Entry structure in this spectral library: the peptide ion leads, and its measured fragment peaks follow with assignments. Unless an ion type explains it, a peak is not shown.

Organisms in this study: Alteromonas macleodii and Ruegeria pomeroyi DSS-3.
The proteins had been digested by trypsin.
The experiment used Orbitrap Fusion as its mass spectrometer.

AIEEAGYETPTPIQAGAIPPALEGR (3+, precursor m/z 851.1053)
> 157.1334 983 <a2>
> 183.1490 792 <int. PI-CO>
> 185.1283 983 <b2>
> 200.1025 517 <int. QA>
> 211.1439 516 <int. PI>
> 232.1401 677 <y2>
> 314.1705 559 <b3>
> 321.6814 467 <y6 2+>
> 330.1297 509 <int. EEA>
> 339.2021 1549 <int. PIQ>
> 370.2079 2108 <y7 2+>
> 443.2132 546 <b4>
> 538.3007 469 <int. PIQAGA>
> 571.2715 420 <b6>
> 642.3569 1046 <y6>
> 722.3868 587 <y7-NH3>
> 734.3351 537 <b7>
> 739.4086 10000 <y7>
> 923.5305 588 <y9>
> 964.4226 631 <b9>
> 980.5518 2145 <y10>
> 1051.5885 1284 <y11>
> 1179.6497 520 <y12>
Probability correct: 0.99